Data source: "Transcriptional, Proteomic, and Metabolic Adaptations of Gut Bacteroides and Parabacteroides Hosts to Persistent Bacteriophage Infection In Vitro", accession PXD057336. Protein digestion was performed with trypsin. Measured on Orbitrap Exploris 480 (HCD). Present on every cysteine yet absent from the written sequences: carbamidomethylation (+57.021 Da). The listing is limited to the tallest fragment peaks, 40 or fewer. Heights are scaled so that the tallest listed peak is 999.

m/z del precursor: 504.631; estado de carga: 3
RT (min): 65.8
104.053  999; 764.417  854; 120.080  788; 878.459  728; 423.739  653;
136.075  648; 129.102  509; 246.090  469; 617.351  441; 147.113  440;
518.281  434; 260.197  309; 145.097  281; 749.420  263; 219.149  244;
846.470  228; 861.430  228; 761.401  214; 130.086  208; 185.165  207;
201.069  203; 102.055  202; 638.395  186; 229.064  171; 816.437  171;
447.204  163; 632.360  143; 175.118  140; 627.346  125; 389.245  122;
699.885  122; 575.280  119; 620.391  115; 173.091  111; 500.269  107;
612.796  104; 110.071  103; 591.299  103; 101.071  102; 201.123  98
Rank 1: IGRPITLEDVSAIK, 0.90
Theoretical neutral mass: 1510.8719 Da
Bond coverage: 5 of 13
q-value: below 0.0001
Labelled peaks:
  147.113 y1
  260.197 y2
  632.360 y6
  761.401 y7
  638.395 b6
  129.102 y1-H2O
  130.086 y1-NH3
  201.123 y4-NH3++
  620.391 b6-H2O
  102.055 E immonium
Another precursor seems to contribute: MNFVEELK [z=2] - b2 246.090, y4 518.281, y5 617.351, y6 764.417, y7 878.459